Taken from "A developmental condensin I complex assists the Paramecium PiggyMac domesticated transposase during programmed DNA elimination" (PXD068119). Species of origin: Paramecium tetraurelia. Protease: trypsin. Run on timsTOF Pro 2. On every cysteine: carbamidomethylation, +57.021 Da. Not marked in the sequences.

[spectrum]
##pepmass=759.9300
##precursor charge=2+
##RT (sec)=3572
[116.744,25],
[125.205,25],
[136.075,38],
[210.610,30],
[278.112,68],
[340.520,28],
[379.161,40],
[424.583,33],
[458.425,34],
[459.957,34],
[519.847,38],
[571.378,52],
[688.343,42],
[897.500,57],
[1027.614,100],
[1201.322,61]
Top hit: YNTLLQQSPLLTK [high, 90%]
Mods: none | Chemical formula: C69H115N17O21 | Calculated monoisotopic mass: 1517.8453 Da | Explained intensity: 50% | Backbone bonds with an ion: 4 of 12 | Species: Paramecium tetraurelia
Peak annotations: immonium Y = 136.08; b(2) = 278.11; b(3) = 379.16; y(5) = 571.38; y(8)-NH3 = 897.50; y(9) = 1027.61